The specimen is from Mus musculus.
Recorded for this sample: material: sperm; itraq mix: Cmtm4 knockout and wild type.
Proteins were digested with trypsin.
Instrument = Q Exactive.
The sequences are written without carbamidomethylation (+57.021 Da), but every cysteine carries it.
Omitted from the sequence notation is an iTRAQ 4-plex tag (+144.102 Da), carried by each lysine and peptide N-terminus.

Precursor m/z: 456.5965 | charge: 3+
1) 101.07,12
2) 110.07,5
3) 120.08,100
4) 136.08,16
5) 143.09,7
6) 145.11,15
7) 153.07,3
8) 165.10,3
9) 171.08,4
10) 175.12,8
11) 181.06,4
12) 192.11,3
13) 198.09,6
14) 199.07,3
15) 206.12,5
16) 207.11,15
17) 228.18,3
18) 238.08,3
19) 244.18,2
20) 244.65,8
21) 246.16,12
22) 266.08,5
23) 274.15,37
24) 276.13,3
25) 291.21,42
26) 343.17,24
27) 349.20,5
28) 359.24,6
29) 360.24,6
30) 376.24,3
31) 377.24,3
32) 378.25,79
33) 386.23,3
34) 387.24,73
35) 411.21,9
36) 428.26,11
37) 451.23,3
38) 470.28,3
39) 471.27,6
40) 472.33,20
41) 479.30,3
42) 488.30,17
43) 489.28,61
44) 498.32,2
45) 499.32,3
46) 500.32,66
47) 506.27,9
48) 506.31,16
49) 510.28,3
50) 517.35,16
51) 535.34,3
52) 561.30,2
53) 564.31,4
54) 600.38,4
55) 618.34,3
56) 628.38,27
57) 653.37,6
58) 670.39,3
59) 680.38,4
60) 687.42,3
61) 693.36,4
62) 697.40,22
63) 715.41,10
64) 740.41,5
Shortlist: {"ELLQSFQSK": 0.99}
Modified residues: only the fixed ones; Elemental formula: C56[13C]6H102N14[15N]2O18; Calculated mass: 1366.7700 Da; Share of listed intensity explained: 74%; Cleavages seen: 8 of 8; Organism: Mus musculus; Measured neutral mass: 1366.768 Da
Fragment annotation:
- y1, 291.21
- y2, 378.25
- y3, 506.31
- y4, 653.37
- y5, 740.41
- b1, 274.15
- b2, 387.24
- b3, 500.32
- b4, 628.38
- b5, 715.41
- y2-18, 360.24
- y3-18, 488.30
- y3-17, 489.28
- y3-18^2, 244.65
- b5-18, 697.40
- a1, 246.16
- a2, 359.24
- a3, 472.33
- a4, 600.38
- a5, 687.42
- FQ internal, 276.13
- imm. Q, 101.07
- imm. F, 120.08
- intact tag, 145.11